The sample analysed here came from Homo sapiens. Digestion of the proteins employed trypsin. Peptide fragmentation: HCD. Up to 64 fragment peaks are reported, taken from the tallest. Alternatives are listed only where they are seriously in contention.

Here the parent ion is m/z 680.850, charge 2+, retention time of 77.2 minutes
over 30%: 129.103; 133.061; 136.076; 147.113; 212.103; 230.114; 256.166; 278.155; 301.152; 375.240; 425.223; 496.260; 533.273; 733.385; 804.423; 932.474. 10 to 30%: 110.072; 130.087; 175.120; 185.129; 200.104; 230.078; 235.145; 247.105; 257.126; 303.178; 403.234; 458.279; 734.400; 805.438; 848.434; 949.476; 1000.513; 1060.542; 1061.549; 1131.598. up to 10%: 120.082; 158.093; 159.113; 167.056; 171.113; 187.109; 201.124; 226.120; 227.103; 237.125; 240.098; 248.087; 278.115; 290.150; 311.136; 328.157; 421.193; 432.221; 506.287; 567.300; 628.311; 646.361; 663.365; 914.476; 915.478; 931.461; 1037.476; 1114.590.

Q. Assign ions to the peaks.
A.
175.120: y1 +R
303.178: y2 +Q
432.221: y3 +E
533.273: y4 +T
646.361: y5 +L
733.385: y6 +S
804.423: y7 +A
932.474: y8 +Q
1060.542: y9 +Q
230.114: b2 +[+43.0058]-SV
301.152: b3 +A
628.311: b6 +QQA
158.093: y1-17
914.476: y8-18
212.103: b2-18
1061.549: y9 M+1

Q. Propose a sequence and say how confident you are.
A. {"[+43.0058]-SVAQQASLTEQR": 0.90}

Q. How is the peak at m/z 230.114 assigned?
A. The signal at m/z 230.114 is annotated b2: the first 2 residues (SV), charge 1+.